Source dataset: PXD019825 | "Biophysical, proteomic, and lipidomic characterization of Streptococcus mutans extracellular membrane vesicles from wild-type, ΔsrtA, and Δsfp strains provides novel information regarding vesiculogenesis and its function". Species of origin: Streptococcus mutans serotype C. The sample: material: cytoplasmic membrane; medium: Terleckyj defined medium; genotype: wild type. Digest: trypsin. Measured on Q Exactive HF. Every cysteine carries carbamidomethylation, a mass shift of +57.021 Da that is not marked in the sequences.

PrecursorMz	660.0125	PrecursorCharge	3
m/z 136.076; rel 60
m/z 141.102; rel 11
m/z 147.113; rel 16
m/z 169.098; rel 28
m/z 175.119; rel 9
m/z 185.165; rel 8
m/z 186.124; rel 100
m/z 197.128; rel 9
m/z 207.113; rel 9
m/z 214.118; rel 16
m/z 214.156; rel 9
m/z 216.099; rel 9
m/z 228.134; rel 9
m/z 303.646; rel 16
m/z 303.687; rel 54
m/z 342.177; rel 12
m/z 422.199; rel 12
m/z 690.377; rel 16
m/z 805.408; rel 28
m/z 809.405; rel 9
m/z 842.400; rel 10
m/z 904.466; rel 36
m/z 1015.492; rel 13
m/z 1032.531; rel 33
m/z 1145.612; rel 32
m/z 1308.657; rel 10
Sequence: NVQINTYLQVDSKDNVK 99%
Modified residues: none
Precursor mass error: -0.5 ppm
Intensity explained: 67%
Bond coverage: 8 of 16
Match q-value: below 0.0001
Stretches of unproven order: N1-V2, I4-Y7, S12-V16
What each peak is:
m/z 136.076; rel 60; ion imm Y
m/z 141.102; rel 11; ion n/a
m/z 147.113; rel 16; ion y1
m/z 169.098; rel 28; ion n/a
m/z 175.119; rel 9; ion n/a
m/z 185.165; rel 8; ion n/a
m/z 186.124; rel 100; ion a2
m/z 197.128; rel 9; ion n/a
m/z 207.113; rel 9; ion n/a
m/z 214.118; rel 16; ion b2
m/z 214.156; rel 9; ion n/a
m/z 216.099; rel 9; ion int NT
m/z 228.134; rel 9; ion int VQ
m/z 303.646; rel 16; ion n/a
m/z 303.687; rel 54; ion n/a
m/z 342.177; rel 12; ion b3
m/z 422.199; rel 12; ion n/a
m/z 690.377; rel 16; ion y6
m/z 805.408; rel 28; ion y7
m/z 809.405; rel 9; ion n/a
m/z 842.400; rel 10; ion n/a
m/z 904.466; rel 36; ion y8
m/z 1015.492; rel 13; ion y9-17
m/z 1032.531; rel 33; ion y9
m/z 1145.612; rel 32; ion y10
m/z 1308.657; rel 10; ion n/a